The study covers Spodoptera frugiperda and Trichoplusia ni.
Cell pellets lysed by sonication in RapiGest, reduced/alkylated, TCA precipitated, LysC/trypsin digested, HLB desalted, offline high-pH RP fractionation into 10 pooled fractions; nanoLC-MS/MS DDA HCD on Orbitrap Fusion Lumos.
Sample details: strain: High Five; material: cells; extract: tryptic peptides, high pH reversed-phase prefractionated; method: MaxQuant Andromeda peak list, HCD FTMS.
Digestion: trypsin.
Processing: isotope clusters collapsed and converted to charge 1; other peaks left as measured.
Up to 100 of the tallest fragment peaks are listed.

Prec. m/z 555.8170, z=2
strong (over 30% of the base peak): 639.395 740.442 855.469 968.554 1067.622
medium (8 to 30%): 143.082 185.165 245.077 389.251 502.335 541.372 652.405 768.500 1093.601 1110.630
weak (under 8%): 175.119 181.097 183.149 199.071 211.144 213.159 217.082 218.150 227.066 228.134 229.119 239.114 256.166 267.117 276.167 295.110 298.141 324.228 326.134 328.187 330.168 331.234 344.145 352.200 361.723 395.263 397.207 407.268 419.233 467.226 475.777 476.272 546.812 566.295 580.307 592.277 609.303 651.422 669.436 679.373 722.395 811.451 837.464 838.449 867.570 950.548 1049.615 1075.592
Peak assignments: 143.082 [b1]; 175.119 [y1]; 199.071 [DT-H2O internal]; 217.082 [DT internal]; 229.119 [LD internal]; 239.114 [TH internal]; 256.166 [b2]; 276.167 [y2]; 330.168 [LDT internal]; 352.200 [THL internal]; 361.723 [y6-H2O 2+]; 389.251 [y3]; 419.233 [y7-H2O 2+]; 467.226 [LDTH internal]; 475.777 [y8-H2O 2+]; 476.272 [y8-NH3 2+]; 502.335 [y4]; 546.812 [prec-H2O 2+]; 609.303 [b5]; 639.395 [y5]; 740.442 [y6]; 837.464 [y7-H2O]; 838.449 [y7-NH3]; 855.469 [y7]; 950.548 [y8-H2O]; 968.554 [y8]; 1110.630 [prec]
Interpretation: (carb)-VLDTHLLTR - 0.80
Neutral mass: 1109.619 Da